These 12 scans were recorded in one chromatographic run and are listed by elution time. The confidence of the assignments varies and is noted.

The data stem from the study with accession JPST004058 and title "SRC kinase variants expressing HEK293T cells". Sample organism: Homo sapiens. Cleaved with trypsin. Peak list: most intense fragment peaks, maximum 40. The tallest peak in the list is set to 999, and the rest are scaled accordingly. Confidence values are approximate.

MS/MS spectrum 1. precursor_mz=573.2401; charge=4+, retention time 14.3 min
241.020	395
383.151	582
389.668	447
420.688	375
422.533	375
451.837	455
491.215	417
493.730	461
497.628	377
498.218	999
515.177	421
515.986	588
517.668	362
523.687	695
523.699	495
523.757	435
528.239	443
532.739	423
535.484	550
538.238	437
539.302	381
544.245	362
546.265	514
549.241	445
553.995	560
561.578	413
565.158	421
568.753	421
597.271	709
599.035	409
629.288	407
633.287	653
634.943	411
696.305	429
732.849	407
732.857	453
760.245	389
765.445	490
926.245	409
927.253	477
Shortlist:
1) DS[+79.9663]STMSHTVAGGGSGDHSHQVR, 25%
2) DSS[+79.9663]TMSHTVAGGGSGDHSHQVR, 15%
3) DSSTMS[+79.9663]HTVAGGGSGDHSHQVR, 10%
4) DSST[+79.9663]MSHTVAGGGSGDHSHQVR, 10%
5) something else, 40%
Ion assignments (best match): 597.271 [y12++]; 568.753 [y11++]; 732.849 [y15++]; 539.302 [y4]

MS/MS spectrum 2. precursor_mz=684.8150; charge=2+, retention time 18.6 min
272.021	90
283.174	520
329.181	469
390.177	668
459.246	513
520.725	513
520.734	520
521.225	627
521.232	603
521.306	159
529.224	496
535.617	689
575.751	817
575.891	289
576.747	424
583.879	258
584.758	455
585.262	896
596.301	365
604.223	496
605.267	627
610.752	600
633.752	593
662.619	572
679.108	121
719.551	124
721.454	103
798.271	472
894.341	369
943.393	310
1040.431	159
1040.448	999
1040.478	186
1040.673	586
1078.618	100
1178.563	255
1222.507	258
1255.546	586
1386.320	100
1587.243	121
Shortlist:
1) LSQPSEVTHY[+79.9663]K, 95%
Molecular formula: C57H90N15O22P
Precursor mass error: +2.3 ppm
Cleavages seen: 5 of 10
Taxon: Homo sapiens
Ion assignments: 1040.448 [y8]; 575.751 [y9-H2O++]; 521.225 [y8++ M+1]; 1255.546 [y10]; 520.725 [y8++]; 329.181 [b3]; 584.758 [y9++]; 943.393 [y7]; 1222.507 [b10]

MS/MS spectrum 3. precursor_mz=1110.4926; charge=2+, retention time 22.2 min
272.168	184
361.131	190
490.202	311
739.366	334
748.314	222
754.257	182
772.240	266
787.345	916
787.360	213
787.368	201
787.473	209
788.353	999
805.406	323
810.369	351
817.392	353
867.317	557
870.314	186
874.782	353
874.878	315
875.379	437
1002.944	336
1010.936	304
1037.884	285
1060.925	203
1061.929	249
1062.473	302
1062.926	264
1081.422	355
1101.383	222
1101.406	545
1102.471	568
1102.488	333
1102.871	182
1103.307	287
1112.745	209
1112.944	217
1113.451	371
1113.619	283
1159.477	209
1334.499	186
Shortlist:
1) AGASGQPPSGPPGTGNEYGVS[+79.9663]PR, 50%
2) AGASGQPPSGPPGTGNEY[+79.9663]GVSPR, 5%
3) something else, 45%
Ion assignments (best match): 875.379 [y17++ M+1]; 810.369 [b10]; 874.878 [y17++]; 1010.936 [y20++]; 1159.477 [y10]; 272.168 [y2]

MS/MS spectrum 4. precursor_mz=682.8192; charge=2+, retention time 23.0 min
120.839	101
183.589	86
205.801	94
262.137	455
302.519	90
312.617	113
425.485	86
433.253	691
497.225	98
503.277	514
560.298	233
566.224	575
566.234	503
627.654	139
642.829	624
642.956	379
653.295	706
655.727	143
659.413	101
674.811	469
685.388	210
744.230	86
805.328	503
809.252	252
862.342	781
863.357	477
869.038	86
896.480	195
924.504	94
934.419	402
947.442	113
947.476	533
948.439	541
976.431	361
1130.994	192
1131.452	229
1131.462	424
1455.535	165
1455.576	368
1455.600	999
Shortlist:
1) RLYY[+79.9663]EGLQDK, 85%
2) something else, 15%
Molecular formula: C58H90N15O21P
Precursor mass error: +4.8 ppm
Cleavages seen: 4 of 9
Taxon: Homo sapiens
Ion assignments: 862.342 [b6]; 433.253 [b3]; 503.277 [y4]; 805.328 [b5]; 262.137 [y2]; 560.298 [y5]

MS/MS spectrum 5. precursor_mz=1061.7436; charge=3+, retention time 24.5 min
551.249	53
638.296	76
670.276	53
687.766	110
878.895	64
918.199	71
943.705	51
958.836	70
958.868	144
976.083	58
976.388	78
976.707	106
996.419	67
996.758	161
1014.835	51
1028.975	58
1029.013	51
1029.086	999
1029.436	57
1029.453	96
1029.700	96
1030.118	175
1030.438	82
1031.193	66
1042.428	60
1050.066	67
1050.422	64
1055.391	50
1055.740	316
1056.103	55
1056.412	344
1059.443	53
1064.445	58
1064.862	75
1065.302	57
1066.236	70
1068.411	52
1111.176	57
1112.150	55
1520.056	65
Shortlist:
1) WAHDKFS[+79.9663]GEEGEIEDDESGT[+79.9663]ENREEK, 25%
2) WAHDKFS[+79.9663]GEEGEIEDDES[+79.9663]GTENREEK, 25%
3) WAHDKFSGEEGEIEDDES[+79.9663]GT[+79.9663]ENREEK, 5%
4) something else, 45%
Ion assignments (best match): 1029.086 [prec-H3PO4+++]; 1055.740 [prec-H2O+++]; 958.868 [y16++]; 638.296 [b5]; 1042.428 [y8]

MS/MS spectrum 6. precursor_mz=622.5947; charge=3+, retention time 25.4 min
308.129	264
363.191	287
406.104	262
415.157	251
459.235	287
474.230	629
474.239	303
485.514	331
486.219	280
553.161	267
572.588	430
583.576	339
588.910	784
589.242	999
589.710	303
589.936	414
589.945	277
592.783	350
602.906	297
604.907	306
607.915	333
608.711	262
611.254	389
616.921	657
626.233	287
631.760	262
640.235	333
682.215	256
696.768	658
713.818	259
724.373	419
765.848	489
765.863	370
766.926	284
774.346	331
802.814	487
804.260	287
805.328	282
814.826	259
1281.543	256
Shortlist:
1) T[+79.9663]HSFENVSC[+57.0215]HLPDSR, 95%
Molecular formula: C74H113N24O29PS
Precursor mass error: +3.2 ppm
Cleavages seen: 7 of 14
Taxon: Homo sapiens
Ion assignments: 696.768 [b11++]; 616.921 [prec-NH3+++]; 474.230 [y4]; 765.848 [y13-NH3++]; 802.814 [b13++]; 724.373 [y6]; 589.936 [prec-H3PO4+++]; 592.783 [y10++]; 640.235 [b10++]; 774.346 [y13++]; 486.219 [y8++]; 682.215 [b5]

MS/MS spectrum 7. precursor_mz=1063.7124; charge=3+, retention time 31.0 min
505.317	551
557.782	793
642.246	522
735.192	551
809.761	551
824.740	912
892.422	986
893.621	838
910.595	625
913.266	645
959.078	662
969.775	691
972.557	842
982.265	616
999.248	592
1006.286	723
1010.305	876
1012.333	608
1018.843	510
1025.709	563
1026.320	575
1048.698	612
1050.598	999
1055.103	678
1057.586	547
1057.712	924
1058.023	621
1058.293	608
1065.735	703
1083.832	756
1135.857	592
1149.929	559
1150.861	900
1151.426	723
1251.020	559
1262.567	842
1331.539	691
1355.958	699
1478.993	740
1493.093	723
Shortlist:
1) DHNS[+79.9663]EDEDEDKY[+79.9663]ADDIDMPGQNFDSK, 60%
2) something else, 40%
Ion assignments: 892.422 [y8]; 1057.712 [prec-H2O+++]; 1083.832 [b17++]; 969.775 [b15++]; 1058.023 [prec-NH3+++]; 1026.320 [b16++]

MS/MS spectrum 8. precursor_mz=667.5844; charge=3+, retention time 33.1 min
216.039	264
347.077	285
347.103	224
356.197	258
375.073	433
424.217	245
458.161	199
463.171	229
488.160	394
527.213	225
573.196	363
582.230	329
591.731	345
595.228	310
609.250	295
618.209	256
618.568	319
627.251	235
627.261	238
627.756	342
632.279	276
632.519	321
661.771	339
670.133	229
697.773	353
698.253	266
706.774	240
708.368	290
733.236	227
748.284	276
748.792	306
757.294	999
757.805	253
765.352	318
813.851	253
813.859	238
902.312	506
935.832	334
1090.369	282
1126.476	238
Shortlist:
1) MY[+79.9663]ITC[+57.0215]AEY[+79.9663]THFYGGK, 85%
2) something else, 15%
Molecular formula: C84H119N19O30P2S2
Precursor mass error: +1.3 ppm
Cleavages seen: 4 of 14
Taxon: Homo sapiens
Ion assignments: 757.294 [y12++]; 375.073 [b2]; 488.160 [b3]; 697.773 [y11-H2O++]; 582.230 [y9-H2O++]; 748.792 [y12-NH3++]; 347.077 [a2]; 748.284 [y12-H2O++]; 698.253 [y11-NH3++]; 216.039 [imm. Y(ph)]; 813.851 [y13++]; 424.217 [y4]; 706.774 [y11++]

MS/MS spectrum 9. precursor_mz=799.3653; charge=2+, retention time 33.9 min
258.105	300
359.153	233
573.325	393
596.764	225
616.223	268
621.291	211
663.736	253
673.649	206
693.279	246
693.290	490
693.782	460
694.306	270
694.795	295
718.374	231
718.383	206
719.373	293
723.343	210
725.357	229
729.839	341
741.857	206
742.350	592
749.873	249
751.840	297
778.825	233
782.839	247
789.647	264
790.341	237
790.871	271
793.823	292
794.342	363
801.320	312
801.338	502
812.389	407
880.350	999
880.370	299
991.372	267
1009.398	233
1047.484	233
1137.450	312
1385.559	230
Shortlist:
1) VLFTEQPETY[+79.9663]YK, 50%
2) VLFTEQPETYY[+79.9663]K, 40%
Taxon: Homo sapiens
Ion assignments (best match): 880.350 [y6]; 693.290 [y10++]; 1137.450 [y8]; 991.372 [y7-NH3]; 718.374 [b6]; 1385.559 [y10]

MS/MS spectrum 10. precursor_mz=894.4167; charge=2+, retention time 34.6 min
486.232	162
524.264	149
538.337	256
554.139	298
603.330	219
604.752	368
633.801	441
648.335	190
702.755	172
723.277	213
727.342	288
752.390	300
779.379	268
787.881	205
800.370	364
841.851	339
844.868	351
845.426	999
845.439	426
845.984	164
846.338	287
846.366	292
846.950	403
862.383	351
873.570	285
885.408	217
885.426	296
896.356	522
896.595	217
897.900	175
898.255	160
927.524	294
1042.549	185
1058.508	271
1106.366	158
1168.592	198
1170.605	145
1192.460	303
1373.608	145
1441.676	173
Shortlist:
1) TSFSVGS[+79.9663]DDELGPIRK, 75%
2) TSFS[+79.9663]VGSDDELGPIRK, 10%
3) something else, 15%
Taxon: Homo sapiens
Ion assignments (best match): 845.426 [prec-H3PO4++]; 633.801 [y11++]; 800.370 [y14++]; 927.524 [y8]; 885.408 [prec-H2O++]; 1168.592 [y11-H3PO4]; 1042.549 [y9]

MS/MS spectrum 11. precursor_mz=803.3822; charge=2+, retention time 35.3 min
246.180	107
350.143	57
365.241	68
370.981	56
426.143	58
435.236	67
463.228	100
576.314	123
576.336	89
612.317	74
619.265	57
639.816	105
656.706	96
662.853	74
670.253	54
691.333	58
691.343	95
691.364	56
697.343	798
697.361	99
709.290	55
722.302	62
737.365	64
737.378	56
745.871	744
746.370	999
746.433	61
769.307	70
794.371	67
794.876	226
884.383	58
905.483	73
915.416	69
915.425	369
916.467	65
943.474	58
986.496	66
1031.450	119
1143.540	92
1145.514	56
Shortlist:
1) DPHLLDPTVEY[+79.9663]VK, 98%
Molecular formula: C70H109N16O25P
Precursor mass error: +0.7 ppm
Cleavages seen: 7 of 12
Taxon: Homo sapiens
Ion assignments: 746.370 [y12++ M+1]; 697.343 [y11++]; 745.871 [y12++]; 915.425 [y7]; 794.876 [prec-NH3++]; 576.314 [b5]; 246.180 [y2]; 463.228 [b4]; 691.343 [b6]; 1143.540 [y9]; 435.236 [a4]; 794.371 [prec-H2O++]; 737.365 [y12-NH3++]; 350.143 [b3]; 670.253 [PTVEY[+79.9663] internal]

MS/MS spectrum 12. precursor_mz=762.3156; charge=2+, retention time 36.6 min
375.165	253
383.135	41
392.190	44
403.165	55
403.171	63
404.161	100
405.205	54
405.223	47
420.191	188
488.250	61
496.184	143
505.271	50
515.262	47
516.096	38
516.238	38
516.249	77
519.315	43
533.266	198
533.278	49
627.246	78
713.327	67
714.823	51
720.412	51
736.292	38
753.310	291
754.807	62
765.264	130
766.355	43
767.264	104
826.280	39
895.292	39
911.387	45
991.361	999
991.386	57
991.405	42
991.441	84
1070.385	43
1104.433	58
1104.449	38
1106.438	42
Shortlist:
1) QSGFLPESMY[+79.9663]ER, 90%
Molecular formula: C63H95N16O24PS
Precursor mass error: +0.2 ppm
Cleavages seen: 3 of 11
Taxon: Homo sapiens
Ion assignments: 991.361 [y7]; 753.310 [prec-H2O++]; 533.266 [b5]; 420.191 [b4]; 496.184 [y7++]; 765.264 [y5]; 516.249 [b5-NH3]; 713.327 [prec-H3PO4++]; 403.165 [b4-NH3]; 515.262 [b5-H2O]; 1104.449 [y8]